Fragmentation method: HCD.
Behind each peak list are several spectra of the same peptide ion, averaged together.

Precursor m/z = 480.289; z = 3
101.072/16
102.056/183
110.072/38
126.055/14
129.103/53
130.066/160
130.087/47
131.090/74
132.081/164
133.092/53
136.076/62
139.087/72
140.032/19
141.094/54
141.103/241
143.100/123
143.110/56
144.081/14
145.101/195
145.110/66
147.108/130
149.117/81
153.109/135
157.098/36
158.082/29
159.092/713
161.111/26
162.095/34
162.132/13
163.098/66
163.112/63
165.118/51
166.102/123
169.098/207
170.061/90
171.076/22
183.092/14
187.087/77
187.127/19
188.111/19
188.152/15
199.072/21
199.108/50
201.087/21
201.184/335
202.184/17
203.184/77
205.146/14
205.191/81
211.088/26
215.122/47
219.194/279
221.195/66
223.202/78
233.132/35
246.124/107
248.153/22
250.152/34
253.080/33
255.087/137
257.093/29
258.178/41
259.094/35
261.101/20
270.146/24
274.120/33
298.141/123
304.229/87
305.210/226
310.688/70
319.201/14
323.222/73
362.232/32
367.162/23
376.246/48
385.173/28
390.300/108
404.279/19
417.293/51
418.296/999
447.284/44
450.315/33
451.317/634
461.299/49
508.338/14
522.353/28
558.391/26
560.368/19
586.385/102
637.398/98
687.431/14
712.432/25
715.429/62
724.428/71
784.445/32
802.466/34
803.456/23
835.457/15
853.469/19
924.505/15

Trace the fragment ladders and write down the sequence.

The precursor ion at m/z 480.289 carries charge 3+, so its neutral mass is 1437.845 Da.

Starting from water plus a proton (19.018), the y series reads from the C-terminus:
y1 451.317: +432.299 = K(+304.21)
y2 637.398: +186.081 = W
y3 724.428: +87.030 = S
y4 853.469: +129.041 = E
y5 924.505: +71.036 = A
Subtracting the last y ion from MH+: 514.35 = possibly L/I + P, after taking off the terminal +304.21 (order not shown)

The b series is read from the N-terminus and starts from a proton (1.007):
b1 418.296: +417.289 = L/I with the terminal +304.21
b3 586.385: +168.089 = possibly A + P (order not shown)
b4 715.429: +129.044 = E
b5 802.466: +87.037 = S
Whole peptide (MH+, less water) minus the last b ion: 618.38 = possibly K(+304.21) + W (order not shown)

Across the two ladders, b 418.296 to the complement of y 924.505: 97.06 = P

The assignment is [+304.2054]-LPAESWK[+304.2054], and calculation gives its mass as 1437.844 Da. Note that the steps do not separate L from I.

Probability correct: 99%
Annotation: imm E (102.06), imm W (159.09), int(PAE) (298.14), tag ion (305.21), y2-NH3^2+ (310.69), y2^2+ (319.20), int(PAES) (385.17), a1 (390.30), b1 (418.30), y1 (451.32), a3 (558.39), b3 (586.39), y2 (637.40), a4 (687.43), b4 (715.43), y3 (724.43), b5-H2O (784.45), b5 (802.47), b5 M+1 (803.46), y4-H2O (835.46), y4 (853.47), y5 (924.51)